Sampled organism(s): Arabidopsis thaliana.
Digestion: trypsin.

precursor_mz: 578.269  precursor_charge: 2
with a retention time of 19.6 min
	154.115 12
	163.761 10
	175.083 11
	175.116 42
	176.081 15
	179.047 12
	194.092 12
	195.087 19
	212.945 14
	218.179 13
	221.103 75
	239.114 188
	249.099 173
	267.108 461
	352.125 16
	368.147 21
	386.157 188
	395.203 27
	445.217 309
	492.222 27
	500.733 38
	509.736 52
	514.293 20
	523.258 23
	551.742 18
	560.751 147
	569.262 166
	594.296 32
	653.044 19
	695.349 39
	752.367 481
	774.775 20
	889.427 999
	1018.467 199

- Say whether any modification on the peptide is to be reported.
  No, there is none to report.

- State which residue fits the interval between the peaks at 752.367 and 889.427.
  Observed difference: 137.060. Matching residue: histidine (H). Residue mass: 137.059.

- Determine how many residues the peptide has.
  Peptide length = 10 residues.

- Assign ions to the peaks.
  175.116 [y1], 395.203 [y3], 523.258 [y4], 594.296 [y5], 695.349 [y6], 752.367 [y7], 889.427 [y8], 445.217 [y8^2+], 1018.467 [y9], 509.736 [y9^2+], 267.108 [b2], 500.733 [y9-H2O^2+], 249.099 [b2-H2O], 386.157 [b3-H2O], 239.114 [a2], 569.262 [precursor-H2O^2+], 195.087 [int. HG]

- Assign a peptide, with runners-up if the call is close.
  HEHGTAQYGR (confidence 0.99)

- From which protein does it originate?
  30-kDa cleavage and polyadenylation specificity factor 30 (CPSF30, A9LNK9), residues 312 to 321 (shared; other genes: 2).

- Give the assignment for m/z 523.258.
  The peak at m/z 523.258 belongs to y4, i.e. the last 4 residues (QYGR), charge 1+.

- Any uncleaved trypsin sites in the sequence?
  No, none.

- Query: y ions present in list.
  y1, y3, y4, y5, y6, y7, y8 and y9.